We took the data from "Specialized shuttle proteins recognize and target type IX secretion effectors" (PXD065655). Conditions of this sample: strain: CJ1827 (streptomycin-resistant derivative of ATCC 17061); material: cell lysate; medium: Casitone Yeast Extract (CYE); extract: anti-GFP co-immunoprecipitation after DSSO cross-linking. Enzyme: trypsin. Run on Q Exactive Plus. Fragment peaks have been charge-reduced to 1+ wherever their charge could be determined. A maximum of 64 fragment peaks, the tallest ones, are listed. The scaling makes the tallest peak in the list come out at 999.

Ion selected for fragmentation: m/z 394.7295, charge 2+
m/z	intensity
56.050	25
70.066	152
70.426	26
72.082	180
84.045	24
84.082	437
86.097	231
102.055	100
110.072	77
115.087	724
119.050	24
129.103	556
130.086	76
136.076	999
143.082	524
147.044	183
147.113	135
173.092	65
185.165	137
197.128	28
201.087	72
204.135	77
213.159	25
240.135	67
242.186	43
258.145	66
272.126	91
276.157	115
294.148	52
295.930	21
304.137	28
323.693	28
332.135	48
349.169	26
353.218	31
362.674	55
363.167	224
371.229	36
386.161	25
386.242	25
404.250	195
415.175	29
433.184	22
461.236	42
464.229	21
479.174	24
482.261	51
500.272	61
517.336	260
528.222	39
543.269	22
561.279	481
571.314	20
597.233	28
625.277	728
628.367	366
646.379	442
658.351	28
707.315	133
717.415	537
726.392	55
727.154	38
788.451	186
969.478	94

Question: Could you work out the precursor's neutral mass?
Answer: Subtract 1.00728 from the m/z and multiply the result by 2: 787.444 Da.

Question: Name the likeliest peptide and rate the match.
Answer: AAEIKEK (firm, 99%)

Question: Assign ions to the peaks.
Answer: 115.09 is a2, 129.10 is y1-H2O, 717.42 is y6, 143.08 is b2, 646.38 is y5, 84.08 is Imm-K-NH3, 628.37 is y5-H2O, 517.34 is y4, 86.10 is Imm-L/I, 404.25 is y3, 788.45 is precursor, 147.11 is y1, 276.16 is y2, 102.06 is Imm-E, 272.13 is b3, 130.09 is y1-NH3, 258.15 is y2-H2O, 500.27 is int EIKE, 371.23 is int EIK, 353.22 is int EIK-H2O, 323.69 is y5++, 386.24 is y3-H2O, 84.05 is Imm-E-H2O

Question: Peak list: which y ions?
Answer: y1, y2, y3, y4, y5 and y6.